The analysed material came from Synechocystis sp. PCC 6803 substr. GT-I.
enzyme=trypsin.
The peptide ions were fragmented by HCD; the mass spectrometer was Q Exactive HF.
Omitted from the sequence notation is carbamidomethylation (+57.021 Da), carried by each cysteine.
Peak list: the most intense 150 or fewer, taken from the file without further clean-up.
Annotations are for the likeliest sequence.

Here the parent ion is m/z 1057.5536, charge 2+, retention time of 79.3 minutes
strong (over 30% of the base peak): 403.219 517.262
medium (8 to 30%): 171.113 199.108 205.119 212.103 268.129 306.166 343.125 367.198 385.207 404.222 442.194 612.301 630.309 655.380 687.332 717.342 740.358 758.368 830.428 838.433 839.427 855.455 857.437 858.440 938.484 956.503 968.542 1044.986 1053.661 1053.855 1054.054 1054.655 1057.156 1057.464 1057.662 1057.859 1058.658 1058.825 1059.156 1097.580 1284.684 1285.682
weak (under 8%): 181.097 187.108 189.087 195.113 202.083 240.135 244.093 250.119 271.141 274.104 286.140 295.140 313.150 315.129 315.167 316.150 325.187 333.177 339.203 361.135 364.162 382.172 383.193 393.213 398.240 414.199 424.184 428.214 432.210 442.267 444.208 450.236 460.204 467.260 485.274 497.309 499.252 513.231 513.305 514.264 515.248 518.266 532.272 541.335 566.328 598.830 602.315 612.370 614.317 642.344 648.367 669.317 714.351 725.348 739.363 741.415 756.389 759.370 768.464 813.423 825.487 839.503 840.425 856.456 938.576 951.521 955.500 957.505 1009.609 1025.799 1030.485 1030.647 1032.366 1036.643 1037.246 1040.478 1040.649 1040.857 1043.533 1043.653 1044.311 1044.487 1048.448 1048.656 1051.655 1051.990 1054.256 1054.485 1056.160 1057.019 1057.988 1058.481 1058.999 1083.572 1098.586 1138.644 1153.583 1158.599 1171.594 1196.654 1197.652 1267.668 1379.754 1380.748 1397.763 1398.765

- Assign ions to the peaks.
  205.119 y2, 306.166 y3, 403.219 y4, 517.262 y5, 717.342 y7, 830.428 y8, 1158.599 y11, 274.104 b3, 361.135 b4, 460.204 b5, 630.309 b7, 687.332 b8, 758.368 b9, 857.437 b10, 956.503 b11, 1043.533 b12, 1171.594 b13, 1284.684 b14, 1397.763 b15, 187.108 y2-18, 385.207 y4-18, 499.252 y5-18, 343.125 b4-18, 442.194 b5-18, 612.301 b7-18, 669.317 b8-18, 740.358 b9-18, 839.427 b10-18, 1153.583 b13-18, 1379.754 b15-18, 432.210 a5, 602.315 a7, 171.113 int(GL), 181.097 int(PT-18), 189.087 int(TS), 199.108 int(PT), 212.103 int(NP), 244.093 int(EN), 268.129 int(PTS-18), 286.140 int(PTS), 295.140 int(NPT-18), 313.150 int(NPT), 315.129 int(AEN), 315.167 int(VSQ), 428.214 int(LAEN), 442.267 int(SQLL), 404.222 y4 isotope, 518.266 y5 isotope, 759.370 b9 isotope, 840.425 b10-18 isotope, 858.440 b10 isotope, 957.505 b11 isotope, 1285.682 b14 isotope, 1380.748 b15-18 isotope, 1398.765 b15 isotope

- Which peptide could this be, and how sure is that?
  ASN[Deamidated]SVGLGAVVSQLLAENPTSV (0.95)

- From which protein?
  UDP-N-acetylmuramoyl-tripeptide--D-alanyl-D-alanine ligase (murF, P45450), residues 433 to 454.

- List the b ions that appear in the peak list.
  b3, b4, b5, b7, b8, b9, b10, b11, b12, b13, b14 and b15.

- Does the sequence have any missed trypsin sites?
  No missed sites.